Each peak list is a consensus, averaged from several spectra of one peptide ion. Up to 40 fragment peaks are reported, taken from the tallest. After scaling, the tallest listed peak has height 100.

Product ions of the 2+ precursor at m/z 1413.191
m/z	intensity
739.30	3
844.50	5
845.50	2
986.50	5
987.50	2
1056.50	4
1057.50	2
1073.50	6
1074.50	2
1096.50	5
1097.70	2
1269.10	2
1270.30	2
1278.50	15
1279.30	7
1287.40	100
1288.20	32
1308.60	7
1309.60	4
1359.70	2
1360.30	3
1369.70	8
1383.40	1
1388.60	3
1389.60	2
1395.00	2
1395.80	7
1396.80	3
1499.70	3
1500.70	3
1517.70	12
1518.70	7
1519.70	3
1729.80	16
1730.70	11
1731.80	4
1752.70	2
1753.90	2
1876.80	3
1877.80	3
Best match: HDPNFKPLFPDETTLSPSQAEDLAR
Reliability: probable
Modifications: none; Elemental formula: C125H189N33O42; Monoisotopic mass: 2824.3668 Da; Intensity explained: 72%; Bonds covered: 8 of 24
Fragment annotation: y23(2+) at 1287.40, y16 at 1729.80, y23-18(2+) or y23-17(2+) at 1278.50, y14 at 1517.70, y16 13C at 1730.70, b11 at 1308.60, y14 13C at 1518.70, y10 at 1073.50, y9 at 986.50, b9 at 1096.50, b11 13C at 1309.60, y10-17 at 1056.50, y14-17 at 1500.70, y17 at 1876.80, y13 at 1388.60, b6 at 739.30, y17 13C at 1877.80, y14-18 at 1499.70, y10 13C at 1074.50, b9 13C at 1097.70, y9 13C at 987.50, y13 13C at 1389.60, y10-17 13C at 1057.50

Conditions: Sample source (organism): Rattus norvegicus. Precursor fragmentation: CID. Low-resolution MS/MS; allow 0.5 m/z on fragment masses.